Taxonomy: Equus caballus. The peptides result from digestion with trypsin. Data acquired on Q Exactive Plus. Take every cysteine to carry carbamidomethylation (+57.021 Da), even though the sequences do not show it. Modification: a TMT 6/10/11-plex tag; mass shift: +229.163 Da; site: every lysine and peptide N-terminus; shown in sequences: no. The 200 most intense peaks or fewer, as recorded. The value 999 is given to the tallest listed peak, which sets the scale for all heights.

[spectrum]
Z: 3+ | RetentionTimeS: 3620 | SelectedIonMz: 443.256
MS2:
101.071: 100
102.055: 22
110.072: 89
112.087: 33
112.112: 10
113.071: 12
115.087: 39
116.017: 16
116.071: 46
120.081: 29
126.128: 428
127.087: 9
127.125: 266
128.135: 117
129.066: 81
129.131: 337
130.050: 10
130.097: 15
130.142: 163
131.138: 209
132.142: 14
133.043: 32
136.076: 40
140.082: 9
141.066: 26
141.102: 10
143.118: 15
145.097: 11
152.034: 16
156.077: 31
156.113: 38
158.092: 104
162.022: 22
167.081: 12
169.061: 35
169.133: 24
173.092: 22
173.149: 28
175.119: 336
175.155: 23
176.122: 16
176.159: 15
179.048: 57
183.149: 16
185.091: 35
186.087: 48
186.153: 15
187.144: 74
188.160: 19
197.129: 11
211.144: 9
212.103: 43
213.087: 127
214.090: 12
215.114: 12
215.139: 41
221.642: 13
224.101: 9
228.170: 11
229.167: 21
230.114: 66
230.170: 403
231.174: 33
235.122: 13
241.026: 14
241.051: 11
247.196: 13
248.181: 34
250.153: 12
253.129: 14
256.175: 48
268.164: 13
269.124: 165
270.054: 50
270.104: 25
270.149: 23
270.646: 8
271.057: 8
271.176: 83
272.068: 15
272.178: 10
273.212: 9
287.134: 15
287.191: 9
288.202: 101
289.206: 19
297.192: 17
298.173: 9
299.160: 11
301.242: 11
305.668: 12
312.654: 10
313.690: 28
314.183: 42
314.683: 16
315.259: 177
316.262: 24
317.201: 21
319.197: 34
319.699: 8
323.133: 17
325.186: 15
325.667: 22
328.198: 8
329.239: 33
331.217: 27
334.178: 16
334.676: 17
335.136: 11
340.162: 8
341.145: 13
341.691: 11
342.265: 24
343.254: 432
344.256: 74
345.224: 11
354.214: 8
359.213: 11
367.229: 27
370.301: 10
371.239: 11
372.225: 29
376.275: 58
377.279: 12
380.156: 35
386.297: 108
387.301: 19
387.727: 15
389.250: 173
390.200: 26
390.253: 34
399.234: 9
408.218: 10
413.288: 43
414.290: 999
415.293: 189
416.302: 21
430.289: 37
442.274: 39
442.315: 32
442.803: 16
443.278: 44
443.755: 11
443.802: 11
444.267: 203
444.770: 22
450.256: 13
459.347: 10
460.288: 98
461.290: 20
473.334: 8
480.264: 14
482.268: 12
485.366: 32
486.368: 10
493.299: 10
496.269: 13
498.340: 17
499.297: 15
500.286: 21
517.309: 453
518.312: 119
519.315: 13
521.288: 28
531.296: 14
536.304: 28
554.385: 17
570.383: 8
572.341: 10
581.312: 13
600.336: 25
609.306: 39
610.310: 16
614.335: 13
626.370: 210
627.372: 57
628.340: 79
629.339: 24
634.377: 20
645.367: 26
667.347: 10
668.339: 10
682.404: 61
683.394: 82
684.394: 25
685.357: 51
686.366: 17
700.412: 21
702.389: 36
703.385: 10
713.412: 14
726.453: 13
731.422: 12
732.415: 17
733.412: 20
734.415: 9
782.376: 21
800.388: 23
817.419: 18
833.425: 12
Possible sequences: {"LAPDGQGATLR": "near certain"}
Bond coverage: 10 of 10; Measured neutral mass: 1326.746 Da; Stretches of unproven order: none
Matched peaks: 175.119 [y(1)]; 288.202 [y(2)]; 389.250 [y(3)]; 460.288 [y(4)]; 517.309 [y(5)]; 645.367 [y(6)]; 702.389 [y(7)]; 817.419 [y(8)]; 343.254 [b(1)]; 414.290 [b(2)]; 626.370 [b(4)]; 683.394 [b(5)]; 158.092 [y(1)-NH3]; 271.176 [y(2)-NH3]; 371.239 [y(3)-H2O]; 372.225 [y(3)-NH3]; 442.274 [y(4)-H2O]; 221.642 [y(4)-H2O++]; 499.297 [y(5)-H2O]; 500.286 [y(5)-NH3]; 250.153 [y(5)-H2O++]; 628.340 [y(6)-NH3]; 314.183 [y(6)-H2O++]; 685.357 [y(7)-NH3]; 800.388 [y(8)-NH3]; 315.259 [a(1)]; 386.297 [a(2)]; 129.066 [GA internal]; 145.097 [AT-CO internal]; 173.092 [AT internal]; 185.091 [PD-CO internal]; 186.087 [GQ internal]; 187.144 [TL-CO internal]; 197.129 [TL-H2O internal]; 212.103 [GAT-H2O internal]; 213.087 [PD internal]; 215.139 [TL internal]; 230.114 [GAT internal]; 341.145 [APDG internal]; 101.071 [imm. Q]; 112.087 [imm. R-NH3]; 230.170 [tag ion]; 126.128 [reporter ion]; 127.125 [reporter ion]; 128.135 [reporter ion]; 129.131 [reporter ion]; 130.142 [reporter ion]; 131.138 [reporter ion]; 132.142 [reporter ion 13C]; 176.122 [y(1) 13C]; 214.090 [PD internal 13C]; 231.174 [tag ion 13C]; 272.178 [y(2)-NH3 13C]; 289.206 [y(2) 13C]; 314.683 [y(6)-H2O++ 13C]; 316.262 [a(1) 13C]; 344.256 [b(1) 13C]; 387.301 [a(2) 13C]; 390.253 [y(3) 13C]; 415.293 [b(2) 13C]; 461.290 [y(4) 13C]; 518.312 [y(5) 13C]; 519.315 [y(5) 13C2]; 627.372 [b(4) 13C]; 629.339 [y(6)-NH3 13C]; 684.394 [b(5) 13C]; 686.366 [y(7)-NH3 13C]